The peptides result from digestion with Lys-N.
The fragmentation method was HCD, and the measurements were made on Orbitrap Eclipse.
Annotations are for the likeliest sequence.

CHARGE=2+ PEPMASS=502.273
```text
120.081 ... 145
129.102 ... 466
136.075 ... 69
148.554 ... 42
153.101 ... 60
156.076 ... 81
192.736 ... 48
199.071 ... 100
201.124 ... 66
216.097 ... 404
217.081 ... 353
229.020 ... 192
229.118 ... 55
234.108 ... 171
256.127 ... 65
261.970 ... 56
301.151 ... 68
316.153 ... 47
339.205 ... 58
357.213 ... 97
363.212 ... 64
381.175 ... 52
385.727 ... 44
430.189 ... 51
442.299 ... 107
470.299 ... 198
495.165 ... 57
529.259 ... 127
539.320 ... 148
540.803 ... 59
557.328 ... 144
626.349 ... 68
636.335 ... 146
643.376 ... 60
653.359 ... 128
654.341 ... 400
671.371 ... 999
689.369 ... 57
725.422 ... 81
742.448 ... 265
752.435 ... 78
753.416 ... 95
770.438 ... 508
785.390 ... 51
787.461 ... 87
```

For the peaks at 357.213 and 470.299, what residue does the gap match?
The gap equals 113.086 and corresponds to leucine or isoleucine (L/I), which has a residue mass of 113.084.

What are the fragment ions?
234.108: y2; 357.213: b3; 470.299: b4; 557.328: b5; 671.371: b6; 770.438: b7; 385.727: b7 2+; 216.097: y2-H2O; 217.081: y2-NH3; 316.153: y3-NH3; 430.189: y4-NH3; 339.205: b3-H2O; 539.320: b5-H2O; 653.359: b6-H2O; 654.341: b6-NH3; 752.435: b7-H2O; 753.416: b7-NH3; 442.299: a4; 643.376: a6; 742.448: a7; 201.124: int. LS; 229.118: int. LD; 301.151: int. SNV

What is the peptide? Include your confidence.
  KLDLSNVQS, confident, 99%